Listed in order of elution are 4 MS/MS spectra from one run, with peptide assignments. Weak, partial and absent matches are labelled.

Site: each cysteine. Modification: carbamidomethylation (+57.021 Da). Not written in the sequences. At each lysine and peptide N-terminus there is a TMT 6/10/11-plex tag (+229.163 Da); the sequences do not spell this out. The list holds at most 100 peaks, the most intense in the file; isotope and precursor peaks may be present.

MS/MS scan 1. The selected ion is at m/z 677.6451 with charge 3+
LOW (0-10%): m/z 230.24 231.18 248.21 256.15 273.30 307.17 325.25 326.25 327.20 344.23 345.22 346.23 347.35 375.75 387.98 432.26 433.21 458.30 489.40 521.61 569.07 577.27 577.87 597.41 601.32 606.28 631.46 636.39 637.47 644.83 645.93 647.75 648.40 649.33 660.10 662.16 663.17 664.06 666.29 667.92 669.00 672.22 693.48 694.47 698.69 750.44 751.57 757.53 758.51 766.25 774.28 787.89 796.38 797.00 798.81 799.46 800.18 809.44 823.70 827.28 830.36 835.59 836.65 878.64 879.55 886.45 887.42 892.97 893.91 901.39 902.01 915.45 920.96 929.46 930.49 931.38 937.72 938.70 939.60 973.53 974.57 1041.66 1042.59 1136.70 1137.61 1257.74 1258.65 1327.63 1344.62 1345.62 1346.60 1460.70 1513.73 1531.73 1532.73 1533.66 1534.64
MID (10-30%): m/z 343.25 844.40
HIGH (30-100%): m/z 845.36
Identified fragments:
y3 +PAR 343.25
b1 +N[+0.9840] 345.22
b7 878.64
b13++ 845.36
b7 13C 879.55
Matches:
1. N[+0.9840]GSFGGQYSECRDPAR (0.75)
Observed mass: 2029.913 Da

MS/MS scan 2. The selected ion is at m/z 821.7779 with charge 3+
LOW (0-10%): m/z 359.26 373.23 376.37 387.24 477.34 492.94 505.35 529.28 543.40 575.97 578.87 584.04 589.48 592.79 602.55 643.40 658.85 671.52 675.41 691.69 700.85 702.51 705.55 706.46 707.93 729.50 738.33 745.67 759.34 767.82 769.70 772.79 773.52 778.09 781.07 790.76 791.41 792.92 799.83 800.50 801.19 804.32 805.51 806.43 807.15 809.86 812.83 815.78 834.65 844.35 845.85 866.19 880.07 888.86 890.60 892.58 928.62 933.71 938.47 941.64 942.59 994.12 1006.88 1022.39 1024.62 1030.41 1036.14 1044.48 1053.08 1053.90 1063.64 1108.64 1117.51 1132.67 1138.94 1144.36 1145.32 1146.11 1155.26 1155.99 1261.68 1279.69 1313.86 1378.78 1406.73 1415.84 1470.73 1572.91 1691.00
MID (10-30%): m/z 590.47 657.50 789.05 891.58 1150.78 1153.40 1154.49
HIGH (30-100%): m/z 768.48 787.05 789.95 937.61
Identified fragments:
y1 +K 376.37
y2 +T 477.34
y3 +L 590.47
y4 +D 705.55
y5 +E 834.65
y6 +G 891.58
y8 +GN[+0.9840] 1063.64
y9 +S 1150.78
y9++ 575.97
y10 +E 1279.69
y11 +V 1378.78
y13++ +GT 768.48
y15 +PG 1691.00
y17++ +GK 1053.08
b1 +E 359.26
b3 +GK 773.52
b6++ +PGG 492.94
b7++ +T 543.40
b8++ +V 592.79
b9 +E 1313.86
b9++ 657.50
b10++ +S 700.85
b11++ +G 729.50
b12 +N[+0.9840] 1572.91
b12++ 787.05
b14++ +GE 880.07
b15++ +D 937.61
b16++ +L 994.12
y9-H2O 1132.67
y4 13C 706.46
y6 13C 892.58
Matches:
1. EGKPGGTVESGN[+0.9840]GEDLTK (0.99)
Calculated monoisotopic mass: 2462.3109 Da; Explained intensity: 56%; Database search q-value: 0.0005; Observed mass: 2462.312 Da

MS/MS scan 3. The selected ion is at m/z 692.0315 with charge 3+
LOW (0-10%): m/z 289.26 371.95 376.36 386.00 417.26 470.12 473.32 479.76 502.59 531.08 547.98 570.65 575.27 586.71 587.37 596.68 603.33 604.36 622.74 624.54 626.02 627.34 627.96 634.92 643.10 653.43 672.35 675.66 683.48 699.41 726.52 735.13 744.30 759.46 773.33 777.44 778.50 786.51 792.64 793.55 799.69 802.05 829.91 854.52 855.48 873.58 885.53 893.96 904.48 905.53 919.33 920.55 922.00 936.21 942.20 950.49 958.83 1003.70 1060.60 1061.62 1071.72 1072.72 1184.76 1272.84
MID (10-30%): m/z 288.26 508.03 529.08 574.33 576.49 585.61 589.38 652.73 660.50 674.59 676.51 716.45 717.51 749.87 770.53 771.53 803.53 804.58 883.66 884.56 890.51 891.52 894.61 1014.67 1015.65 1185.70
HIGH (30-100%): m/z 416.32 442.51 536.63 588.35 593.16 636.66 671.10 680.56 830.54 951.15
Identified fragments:
y2 +LR 288.26
y3 +Q 416.32
y4 +G 473.32
y5 +N[+0.9840] 588.35
y6 +Q 716.45
y7 +S 803.53
y8 +S 890.51
y9 +L 1003.70
y10 +G 1060.60
y11++ +M 596.68
y12++ +I 652.73
b3 +TEN 574.33
b5 +PV 770.53
b5++ 386.00
b6 +I 883.66
b6++ 442.51
b7 +M 1014.67
b7++ 508.03
b8 +G 1071.72
b8++ 536.63
b9 +L 1184.76
b9++ 593.16
b10++ +S 636.66
b14++ 829.91
y6-NH3 699.41
b11-H2O++ 671.10
y3 13C 417.26
b3 13C 575.27
Matches:
1. TENPVIMGLSSQN[+0.9840]GQLR (0.80)
2. TENPVIMGLSSQ[+0.9840]NGQLR (0.15)
Too few site-determining ions to place the modification firmly.
Observed mass: 2073.073 Da

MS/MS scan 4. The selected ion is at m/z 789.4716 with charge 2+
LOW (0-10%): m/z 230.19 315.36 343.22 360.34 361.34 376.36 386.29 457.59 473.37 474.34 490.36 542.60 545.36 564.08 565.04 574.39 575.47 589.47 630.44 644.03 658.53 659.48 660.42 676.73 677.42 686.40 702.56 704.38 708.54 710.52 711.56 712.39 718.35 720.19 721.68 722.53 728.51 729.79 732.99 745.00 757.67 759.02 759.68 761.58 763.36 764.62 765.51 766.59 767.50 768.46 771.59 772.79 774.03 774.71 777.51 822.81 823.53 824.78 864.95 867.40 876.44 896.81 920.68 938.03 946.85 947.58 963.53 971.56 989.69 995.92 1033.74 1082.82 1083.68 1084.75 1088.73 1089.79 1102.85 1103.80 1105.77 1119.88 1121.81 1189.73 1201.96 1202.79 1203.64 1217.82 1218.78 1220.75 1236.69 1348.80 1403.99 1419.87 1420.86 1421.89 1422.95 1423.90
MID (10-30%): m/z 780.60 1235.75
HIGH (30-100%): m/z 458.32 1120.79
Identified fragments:
y1 +K 376.36
y2 +N 490.36
y3 +V 589.47
y4 +L 702.56
y6 +MS 920.68
y7 +L 1033.74
y8 +S 1120.79
y9 +N[+0.9840] 1235.75
b1 +L 343.22
b2 +N[+0.9840] 458.32
b3 +S 545.36
b4 +L 658.53
b7 +MSL 989.69
b8 +V 1088.73
b9 +N 1202.79
y2-NH3 473.37
y8-H2O 1102.85
y8-NH3 1103.80
a1 315.36
a5 761.58
p-H2O++ 780.60
y2-NH3 13C 474.34
b4 13C 659.48
b8 13C 1089.79
y8 13C 1121.81
b9 13C 1203.64
y9 13C 1236.69
Matches:
1. LN[+0.9840]SLMSLVNK (0.98)
Calculated monoisotopic mass: 1576.9264 Da; Explained intensity: 69%; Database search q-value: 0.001; Observed mass: 1576.929 Da

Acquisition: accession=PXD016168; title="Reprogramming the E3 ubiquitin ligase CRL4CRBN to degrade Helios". Origin (species): Homo sapiens. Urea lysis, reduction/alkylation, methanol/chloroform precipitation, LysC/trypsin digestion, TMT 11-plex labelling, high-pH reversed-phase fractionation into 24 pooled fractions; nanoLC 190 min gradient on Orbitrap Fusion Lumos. Sample conditions: run type: fraction series; strain: Jurkat; material: cells; health: T-cell acute lymphoblastic leukemia cell line; time: 4 hours; tmt channels: vehicle (DMSO) x3, ALV1 1 µM, ALV2 1 µM; fraction: 18. The proteins underwent trypsin digestion. Which instrument and fragmentation? Orbitrap Fusion Lumos and CID. Fragment tolerance: 0.5 m/z.